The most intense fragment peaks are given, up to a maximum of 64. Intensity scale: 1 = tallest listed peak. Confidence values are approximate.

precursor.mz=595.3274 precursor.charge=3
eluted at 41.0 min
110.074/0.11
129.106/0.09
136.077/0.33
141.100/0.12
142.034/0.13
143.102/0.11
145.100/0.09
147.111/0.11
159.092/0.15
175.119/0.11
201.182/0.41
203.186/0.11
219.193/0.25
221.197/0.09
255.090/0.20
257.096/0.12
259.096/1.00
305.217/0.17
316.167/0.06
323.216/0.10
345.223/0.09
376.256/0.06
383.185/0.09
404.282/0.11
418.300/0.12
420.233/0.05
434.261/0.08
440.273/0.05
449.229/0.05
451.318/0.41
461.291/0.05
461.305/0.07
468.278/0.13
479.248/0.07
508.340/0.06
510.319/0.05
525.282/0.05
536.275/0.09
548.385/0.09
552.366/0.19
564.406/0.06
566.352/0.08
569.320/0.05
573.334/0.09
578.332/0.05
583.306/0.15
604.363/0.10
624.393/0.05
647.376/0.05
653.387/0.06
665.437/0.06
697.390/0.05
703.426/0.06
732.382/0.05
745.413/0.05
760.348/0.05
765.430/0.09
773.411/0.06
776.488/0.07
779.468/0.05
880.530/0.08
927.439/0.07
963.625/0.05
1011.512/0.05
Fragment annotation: y1 (175.12), y3 (345.22), y5 (573.33), y7 (773.41), b1 (468.28), b2 (583.31), b6 (1011.51), y10-NH3++ (536.28), a1 (440.27), imm Y (136.08)
Peptide: (itraq8)-YDLSVEEAVELGR (highly likely, 90%)
PTMs: an iTRAQ 8-plex tag on the N-terminus
Theoretical neutral mass: 1782.9306 Da
Intensity explained: 16%
Neutral mass: 1782.960 Da
Order taken from the database: L3-E6, E7-A8, V9-E10, L11-G12

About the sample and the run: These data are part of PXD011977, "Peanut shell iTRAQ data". Sample species: Arachis hypogaea. Experimental condition: run type: fraction series; material: shell; extract: high-pH reversed-phase peptide fraction; itraq channels: mixed treatment conditions. Digestion: trypsin. The mass spectrometer was TripleTOF 5600.